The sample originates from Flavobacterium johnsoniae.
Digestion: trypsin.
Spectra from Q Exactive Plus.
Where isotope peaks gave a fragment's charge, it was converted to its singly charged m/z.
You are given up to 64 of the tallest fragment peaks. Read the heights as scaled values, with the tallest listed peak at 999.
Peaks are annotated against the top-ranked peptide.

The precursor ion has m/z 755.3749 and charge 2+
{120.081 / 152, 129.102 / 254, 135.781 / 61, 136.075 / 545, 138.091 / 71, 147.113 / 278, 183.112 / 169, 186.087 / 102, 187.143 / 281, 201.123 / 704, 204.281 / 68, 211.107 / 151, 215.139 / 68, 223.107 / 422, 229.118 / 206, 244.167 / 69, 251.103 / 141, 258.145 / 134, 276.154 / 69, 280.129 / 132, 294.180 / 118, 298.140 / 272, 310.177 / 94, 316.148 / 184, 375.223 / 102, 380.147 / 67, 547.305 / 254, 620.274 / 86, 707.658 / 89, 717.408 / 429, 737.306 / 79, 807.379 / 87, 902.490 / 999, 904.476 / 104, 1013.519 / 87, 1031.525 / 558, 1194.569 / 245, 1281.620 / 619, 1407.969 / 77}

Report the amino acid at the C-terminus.
Lysine, K.

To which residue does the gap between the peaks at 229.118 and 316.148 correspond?
Difference 87.030, in line with serine (S) (residue mass 87.032).

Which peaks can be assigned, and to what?
y(9): 902.490
a(2): 201.123
y(12): 1281.620
y(10): 1031.525
immonium Y: 136.075
y(7): 717.408
internal-SY-CO: 223.107
internal-LT-CO: 187.143
y(1): 147.113
b(3)-H2O: 298.140
y(5): 547.305
y(1)-H2O: 129.102
b(2): 229.118
b(3): 316.148
b(2)-H2O: 211.107
internal-SY: 251.103
y(2)-H2O: 258.145
internal-GQ: 186.087
y(3): 375.223
y(10)-H2O: 1013.519
y(2): 276.154
internal-LT: 215.139

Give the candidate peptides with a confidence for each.
EVSYEGQGLTAVEK
How sure: 99%

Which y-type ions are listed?
y1, y2, y3, y5, y7, y9, y10 and y12.